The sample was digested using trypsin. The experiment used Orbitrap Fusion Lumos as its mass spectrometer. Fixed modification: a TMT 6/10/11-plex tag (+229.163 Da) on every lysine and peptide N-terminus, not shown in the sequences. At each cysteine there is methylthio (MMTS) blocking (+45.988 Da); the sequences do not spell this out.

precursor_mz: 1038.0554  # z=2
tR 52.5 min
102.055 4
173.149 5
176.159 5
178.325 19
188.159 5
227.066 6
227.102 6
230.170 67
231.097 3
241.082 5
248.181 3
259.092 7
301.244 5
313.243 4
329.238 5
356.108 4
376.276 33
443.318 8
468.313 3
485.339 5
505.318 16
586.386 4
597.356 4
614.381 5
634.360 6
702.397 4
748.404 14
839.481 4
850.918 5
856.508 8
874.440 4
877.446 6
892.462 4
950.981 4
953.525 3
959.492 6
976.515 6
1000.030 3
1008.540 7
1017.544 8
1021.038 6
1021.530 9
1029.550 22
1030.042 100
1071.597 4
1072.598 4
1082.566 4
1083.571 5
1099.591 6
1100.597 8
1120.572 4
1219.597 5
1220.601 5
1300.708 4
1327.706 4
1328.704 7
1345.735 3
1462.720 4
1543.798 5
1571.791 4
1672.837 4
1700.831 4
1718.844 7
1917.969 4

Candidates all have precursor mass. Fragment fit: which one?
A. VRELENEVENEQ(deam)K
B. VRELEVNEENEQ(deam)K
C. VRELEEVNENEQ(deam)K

Select A (VRELENEVENEQ(deam)K). Ion matches (b and y): 13 for A, 11 for B and 11 for C.

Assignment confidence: 99%
Fragment ions:
102.055 → imm(E)
230.170 → cleaved tag
301.244 → a1+
329.238 → b1+
376.276 → y1+
468.313 → b2-NH3+
485.339 → b2+
505.318 → y2+
586.386 → a3+
597.356 → b3-NH3+
614.381 → b3+
634.360 → y3+
748.404 → y4+
839.481 → b5-NH3+
856.508 → b5+
877.446 → y5+
953.525 → b6-NH3+
959.492 → y6-NH3+
976.515 → y6+
1029.550 → precursor-NH3++
1071.597 → a7+
1072.598 → a7+ M+1
1082.566 → b7-NH3+
1083.571 → b7-NH3+ M+1
1099.591 → b7+
1100.597 → b7+ M+1
1219.597 → y8+
1220.601 → y8+ M+1
1327.706 → b9+